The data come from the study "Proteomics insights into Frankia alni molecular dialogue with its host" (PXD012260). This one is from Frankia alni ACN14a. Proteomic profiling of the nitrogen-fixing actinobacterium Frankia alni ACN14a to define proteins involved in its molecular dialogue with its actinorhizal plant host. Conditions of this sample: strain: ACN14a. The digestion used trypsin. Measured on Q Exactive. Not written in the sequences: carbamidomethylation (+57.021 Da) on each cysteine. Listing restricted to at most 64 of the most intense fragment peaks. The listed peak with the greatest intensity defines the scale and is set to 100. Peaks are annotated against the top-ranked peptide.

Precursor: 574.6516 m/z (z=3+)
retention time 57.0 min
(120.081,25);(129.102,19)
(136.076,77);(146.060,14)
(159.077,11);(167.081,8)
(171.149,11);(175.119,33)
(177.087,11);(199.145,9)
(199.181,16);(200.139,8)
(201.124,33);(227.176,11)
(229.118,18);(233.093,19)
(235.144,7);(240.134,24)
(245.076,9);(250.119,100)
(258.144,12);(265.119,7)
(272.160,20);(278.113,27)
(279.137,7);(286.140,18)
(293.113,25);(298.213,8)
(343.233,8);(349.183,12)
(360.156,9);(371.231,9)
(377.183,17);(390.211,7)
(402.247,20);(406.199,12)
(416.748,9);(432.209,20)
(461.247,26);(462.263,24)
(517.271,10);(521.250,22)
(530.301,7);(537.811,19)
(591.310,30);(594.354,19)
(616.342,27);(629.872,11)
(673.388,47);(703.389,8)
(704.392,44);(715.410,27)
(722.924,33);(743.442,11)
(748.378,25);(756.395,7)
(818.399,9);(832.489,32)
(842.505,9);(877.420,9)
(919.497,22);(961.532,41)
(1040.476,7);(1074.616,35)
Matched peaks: 136.076 is imm. Y, 159.077 is internal SA, 175.119 is y1, 201.124 is internal LS, 240.134 is internal EK-H2O, 250.119 is a2, 258.144 is internal EK, 272.160 is internal SAI, 278.113 is b2, 298.213 is internal AIL, 349.183 is y3, 360.156 is b3-NH3, 371.231 is internal LEK, 377.183 is b3, 416.748 is y7(2+), 462.263 is y4, 537.811 is y9(2+), 591.310 is y5, 594.354 is y10(2+), 629.872 is y11(2+), 673.388 is y12(2+), 704.392 is y6, 722.924 is y13(2+), 832.489 is y7, 961.532 is y8, 1074.616 is y9
Sequence: NYVSAILEKLELSSR (confident, 99%)
Mods: none
Molecular formula: C76H128N20O25
Calculated mass: 1720.9359 Da
Precursor mass error: -1.7 ppm
Share of listed intensity explained: 58%
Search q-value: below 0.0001
Protein: Two-component system response regulator (FRAAL3783, Q0RJ86)
Likely interfering peptide: LIVDLMYEGGISQMR, 3+, precursor 575.63. Ions: 227.176 is b2, 521.250 is y4, 748.378 is y7, 877.420 is y8, 1040.476 is y9